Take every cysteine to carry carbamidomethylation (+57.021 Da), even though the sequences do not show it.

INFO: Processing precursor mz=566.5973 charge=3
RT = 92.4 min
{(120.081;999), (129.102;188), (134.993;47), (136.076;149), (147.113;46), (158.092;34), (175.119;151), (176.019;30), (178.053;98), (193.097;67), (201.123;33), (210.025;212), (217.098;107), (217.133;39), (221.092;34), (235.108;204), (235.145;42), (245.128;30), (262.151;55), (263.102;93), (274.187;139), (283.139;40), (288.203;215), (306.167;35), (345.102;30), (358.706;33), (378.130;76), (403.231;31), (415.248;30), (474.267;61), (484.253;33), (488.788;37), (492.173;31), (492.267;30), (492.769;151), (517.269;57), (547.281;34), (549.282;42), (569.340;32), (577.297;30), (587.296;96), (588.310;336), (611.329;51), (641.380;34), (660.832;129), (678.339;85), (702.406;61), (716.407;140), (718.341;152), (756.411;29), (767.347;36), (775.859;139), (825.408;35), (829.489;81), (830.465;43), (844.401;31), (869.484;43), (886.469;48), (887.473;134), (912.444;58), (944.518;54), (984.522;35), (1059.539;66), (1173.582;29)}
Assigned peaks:
175.119,y1
274.187,y2
403.231,y3
517.269,y4
588.310,y5
716.407,y6
358.706,y6^2
829.489,y7
415.248,y7^2
944.518,y8
1059.539,y9
1173.582,y10
587.296,y10^2
660.832,y11^2
718.341,y12^2
775.859,y13^2
263.102,b2
378.130,b3
158.092,y1-NH3
767.347,y13-NH3^2
235.108,a2
345.102,int(NDD)
492.173,int(DDFN)
120.081,Imm-F
Top hit: FDDFNDDLKANEVR (0.99)
Modified residues: none
Theoretical neutral mass: 1696.7693 Da
Error: +0.5 ppm
From protein: Spectrin alpha chain (alpha-Spec, P13395)
Position in protein: 1116-1129
Organism: Drosophila melanogaster
Measured neutral mass: 1696.770 Da
Order not shown by the fragments: none

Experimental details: In terms of species, the sample is from Drosophila melanogaster. Recorded for this sample: material: whole larvae lysate; extract: anti-Myc immunoprecipitation. The peptides come from proteins digested with trypsin. The data come from Q Exactive.